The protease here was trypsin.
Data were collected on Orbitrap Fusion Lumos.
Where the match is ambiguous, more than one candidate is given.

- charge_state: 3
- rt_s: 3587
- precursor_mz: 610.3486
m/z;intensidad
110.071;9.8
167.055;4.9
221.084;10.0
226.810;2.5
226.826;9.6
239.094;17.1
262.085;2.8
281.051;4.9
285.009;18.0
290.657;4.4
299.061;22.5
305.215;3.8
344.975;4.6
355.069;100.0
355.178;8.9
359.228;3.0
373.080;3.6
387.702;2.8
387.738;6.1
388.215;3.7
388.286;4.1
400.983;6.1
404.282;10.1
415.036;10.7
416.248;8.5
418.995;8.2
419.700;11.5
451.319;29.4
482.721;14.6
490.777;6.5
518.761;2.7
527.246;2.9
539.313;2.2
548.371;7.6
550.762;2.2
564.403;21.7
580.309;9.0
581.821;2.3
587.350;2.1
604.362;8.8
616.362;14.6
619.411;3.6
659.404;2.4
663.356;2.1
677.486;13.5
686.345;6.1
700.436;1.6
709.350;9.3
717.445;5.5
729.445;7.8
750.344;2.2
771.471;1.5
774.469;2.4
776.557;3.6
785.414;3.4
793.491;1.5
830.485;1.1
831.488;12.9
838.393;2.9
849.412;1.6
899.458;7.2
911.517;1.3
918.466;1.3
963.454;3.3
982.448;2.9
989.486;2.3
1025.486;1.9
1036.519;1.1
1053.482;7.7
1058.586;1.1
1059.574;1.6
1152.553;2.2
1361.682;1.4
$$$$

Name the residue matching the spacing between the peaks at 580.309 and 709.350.
A difference of 129.041 is observed; it matches glutamate (E), residue mass 129.043.

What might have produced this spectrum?
[+304.2071]-GAM[+15.9949]EESGAVLIK[+304.2071] [confident]

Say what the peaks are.
305.215 → intact tag
451.319 → y1
564.403 → y2
580.309 → b3
616.362 → y9-H2O^2+
677.486 → y3
709.350 → b4
776.557 → y4
838.393 → b5
982.448 → b7
989.486 → b8-CH4SO
1025.486 → a8
1053.482 → b8
1152.553 → b9
Another precursor seems to contribute: [+304.2071]-GEILGGM[+15.9949]AAVEQPEK[+304.2071]PAAQPK[+304.2071] (5+, m/z 610.75): y2 548.371, b3 604.362, b4 717.445, b5 774.469, b6 831.488